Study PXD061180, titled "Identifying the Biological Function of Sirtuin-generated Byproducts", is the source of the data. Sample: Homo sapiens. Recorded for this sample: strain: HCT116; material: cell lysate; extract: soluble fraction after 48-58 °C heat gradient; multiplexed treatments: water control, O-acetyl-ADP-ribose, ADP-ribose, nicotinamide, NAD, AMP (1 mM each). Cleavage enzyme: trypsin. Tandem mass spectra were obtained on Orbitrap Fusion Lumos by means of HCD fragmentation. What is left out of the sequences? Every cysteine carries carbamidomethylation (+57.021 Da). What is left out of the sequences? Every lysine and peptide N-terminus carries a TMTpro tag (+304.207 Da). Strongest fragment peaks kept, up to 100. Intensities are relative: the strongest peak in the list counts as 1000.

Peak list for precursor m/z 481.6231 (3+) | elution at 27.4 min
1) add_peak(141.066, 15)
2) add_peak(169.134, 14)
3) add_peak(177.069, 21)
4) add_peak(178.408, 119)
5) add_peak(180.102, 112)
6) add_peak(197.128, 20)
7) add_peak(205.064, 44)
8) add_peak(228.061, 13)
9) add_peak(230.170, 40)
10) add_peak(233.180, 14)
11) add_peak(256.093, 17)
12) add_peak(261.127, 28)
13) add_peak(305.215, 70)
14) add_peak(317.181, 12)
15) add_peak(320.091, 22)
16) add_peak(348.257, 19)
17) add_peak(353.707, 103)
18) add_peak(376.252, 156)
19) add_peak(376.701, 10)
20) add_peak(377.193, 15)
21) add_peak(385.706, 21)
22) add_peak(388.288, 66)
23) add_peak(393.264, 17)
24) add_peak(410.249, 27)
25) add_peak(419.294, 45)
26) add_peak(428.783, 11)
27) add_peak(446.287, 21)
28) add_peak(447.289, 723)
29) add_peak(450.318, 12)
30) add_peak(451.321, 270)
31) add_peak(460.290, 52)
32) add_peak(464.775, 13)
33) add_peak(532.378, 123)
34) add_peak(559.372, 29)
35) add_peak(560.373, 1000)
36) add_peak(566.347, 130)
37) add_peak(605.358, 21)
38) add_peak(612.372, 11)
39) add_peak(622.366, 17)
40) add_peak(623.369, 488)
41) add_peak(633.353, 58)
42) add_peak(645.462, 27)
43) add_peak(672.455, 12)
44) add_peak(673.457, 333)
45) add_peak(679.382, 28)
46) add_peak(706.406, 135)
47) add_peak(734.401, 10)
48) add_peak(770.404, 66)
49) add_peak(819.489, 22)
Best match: AAILM[+15.9949]GDK (very high, 99%)
Explained intensity: 85%; Stretches of unproven order: none
Ions assigned: {"177.069": "M[+15.9949]G-CO internal", "205.064": "M[+15.9949]G internal", "261.127": "LM[+15.9949] internal", "305.215": "tag ion", "320.091": "M[+15.9949]GD internal", "348.257": "a1", "353.707": "y4-CH4SO^2+", "376.252": "b1", "376.701": "y4-H2O^2+", "377.193": "y4-NH3^2+", "385.706": "y4^2+", "419.294": "a2", "447.289": "b2", "451.321": "y1", "460.290": "precursor-CH4SO^3+", "532.378": "a3", "560.373": "b3", "566.347": "y2", "605.358": "y3-H2O", "623.369": "y3", "645.462": "a4", "673.457": "b4", "706.406": "y4-CH4SO", "770.404": "y4", "819.489": "y5-CH4SO"}